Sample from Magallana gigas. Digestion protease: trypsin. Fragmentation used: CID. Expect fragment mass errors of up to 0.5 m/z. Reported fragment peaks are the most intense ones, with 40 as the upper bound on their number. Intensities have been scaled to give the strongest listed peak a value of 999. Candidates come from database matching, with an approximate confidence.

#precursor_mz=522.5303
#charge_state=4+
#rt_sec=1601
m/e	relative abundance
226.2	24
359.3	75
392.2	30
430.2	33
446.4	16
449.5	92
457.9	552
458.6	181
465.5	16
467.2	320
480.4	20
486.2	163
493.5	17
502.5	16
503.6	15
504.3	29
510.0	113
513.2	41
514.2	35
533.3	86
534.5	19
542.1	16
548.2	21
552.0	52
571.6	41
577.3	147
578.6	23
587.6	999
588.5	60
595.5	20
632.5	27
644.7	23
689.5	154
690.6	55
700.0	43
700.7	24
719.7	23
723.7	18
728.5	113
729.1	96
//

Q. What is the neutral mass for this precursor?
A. First m/z − 1.00728, then × 4: 2086.092 Da.

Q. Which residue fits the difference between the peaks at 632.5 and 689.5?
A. The spacing comes out at 57.0. That corresponds to glycine (G), residue mass 57.0.

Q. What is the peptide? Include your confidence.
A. SRDPSVSHHVAPQGVSSIVK (prob. 99%)

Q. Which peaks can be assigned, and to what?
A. 533.3: y5; 632.5: y6; 689.5: y7; 457.9: y9 2+; 552.0: b10 2+; 587.6: b11 2+; 700.0: b13 2+; 467.2: b13 3+; 728.5: b14 2+; 486.2: b14 3+; 226.2: b2-H2O; 510.0: y15-H2O 3+ or y15-NH3 3+; 577.3: y17 3+ or b17 3+; 534.5: y5 isotope; 690.6: y7 isotope

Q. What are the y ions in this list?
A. y5, y6, y7 and y9.